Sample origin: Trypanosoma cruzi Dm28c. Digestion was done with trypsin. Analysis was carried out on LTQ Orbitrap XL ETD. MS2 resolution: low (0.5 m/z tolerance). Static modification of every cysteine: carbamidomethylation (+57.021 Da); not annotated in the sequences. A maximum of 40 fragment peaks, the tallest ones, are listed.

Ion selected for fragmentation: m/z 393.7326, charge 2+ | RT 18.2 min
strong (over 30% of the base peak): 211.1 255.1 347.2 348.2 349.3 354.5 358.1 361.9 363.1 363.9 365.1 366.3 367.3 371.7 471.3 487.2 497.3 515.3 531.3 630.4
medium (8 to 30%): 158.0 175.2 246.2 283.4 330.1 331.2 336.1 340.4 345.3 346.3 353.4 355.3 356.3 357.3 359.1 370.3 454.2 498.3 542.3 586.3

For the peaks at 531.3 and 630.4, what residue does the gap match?
gap=99.1; residue=valine (V); residue mass=99.1

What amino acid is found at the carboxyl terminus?
Arginine (R).

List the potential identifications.
1) RVTGTPR - firm

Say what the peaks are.
515.3 -> b(5)+, 531.3 -> y(5)+, 630.4 -> y(6)+, 357.3 -> b(3)+, 175.2 -> y(1)+, 158.0 -> y(1)-NH3+, 340.4 -> b(3)-NH3+

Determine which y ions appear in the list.
y1, y5 and y6.

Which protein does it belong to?
Flagellar attachment zone protein 1 conserved domain-containing protein (TCDM_05004, V5AZQ0), residues 1209 to 1215.

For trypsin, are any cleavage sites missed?
Yes: after R1 (1 in all).